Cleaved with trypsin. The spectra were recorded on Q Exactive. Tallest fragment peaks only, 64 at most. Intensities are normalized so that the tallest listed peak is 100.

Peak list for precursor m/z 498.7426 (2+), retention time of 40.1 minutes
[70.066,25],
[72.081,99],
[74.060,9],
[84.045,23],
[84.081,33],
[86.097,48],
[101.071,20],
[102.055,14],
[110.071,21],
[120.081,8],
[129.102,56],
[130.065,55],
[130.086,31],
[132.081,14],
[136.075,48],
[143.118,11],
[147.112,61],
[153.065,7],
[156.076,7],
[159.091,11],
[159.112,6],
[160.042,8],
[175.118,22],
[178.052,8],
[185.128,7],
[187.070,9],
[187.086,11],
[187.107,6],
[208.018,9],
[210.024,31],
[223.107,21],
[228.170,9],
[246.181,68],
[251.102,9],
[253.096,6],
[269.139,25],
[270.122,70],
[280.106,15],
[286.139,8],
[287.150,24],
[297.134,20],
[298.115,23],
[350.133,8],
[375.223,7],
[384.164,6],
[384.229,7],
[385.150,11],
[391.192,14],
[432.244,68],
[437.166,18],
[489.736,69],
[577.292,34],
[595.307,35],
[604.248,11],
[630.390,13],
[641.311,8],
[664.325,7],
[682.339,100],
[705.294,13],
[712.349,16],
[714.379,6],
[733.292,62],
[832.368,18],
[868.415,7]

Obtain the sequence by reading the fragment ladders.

The precursor's neutral mass is 995.471 Da, given m/z 498.7426 and charge 2+.

y series, C-terminal residue first, counted from water plus a proton (19.018):
y1 147.112: +128.094 = K
y2 246.181: +99.069 = V
y3 375.223: +129.042 = E
y4 432.244: +57.021 = G
y5 595.307: +163.063 = Y
y6 682.339: +87.032 = S
y7 868.415: +186.076 = W
MH+ - last y ion: 128.06 = Q

The spectrum matches QWSYGEVK, whose calculated mass is 995.471 Da.

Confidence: firm, 99%
Fragment ions: 147.112 (y1 +K), 246.181 (y2 +V), 375.223 (y3 +E), 432.244 (y4 +G), 595.307 (y5 +Y), 682.339 (y6 +S), 868.415 (y7 +W), 129.102 (y1-H2O), 130.086 (y1-NH3), 228.170 (y2-H2O), 577.292 (y5-H2O), 664.325 (y6-H2O), 297.134 (b2-H2O), 298.115 (b2-NH3), 384.164 (b3-H2O), 385.150 (b3-NH3), 604.248 (b5-H2O), 733.292 (b6-H2O), 832.368 (b7-H2O), 101.071 (a1), 287.150 (a2), 489.736 (prec-H2O++), 187.070 (int(GE)), 223.107 (int(SY-CO)), 251.102 (int(SY)), 286.139 (int(GEV)), 350.133 (int(YGE)), 437.166 (int(SYGE)), 72.081 (immonium V), 84.045 (immonium E-H2O), 84.081 (immonium K-NH3), 102.055 (immonium E), 136.075 (immonium Y), 159.091 (immonium W)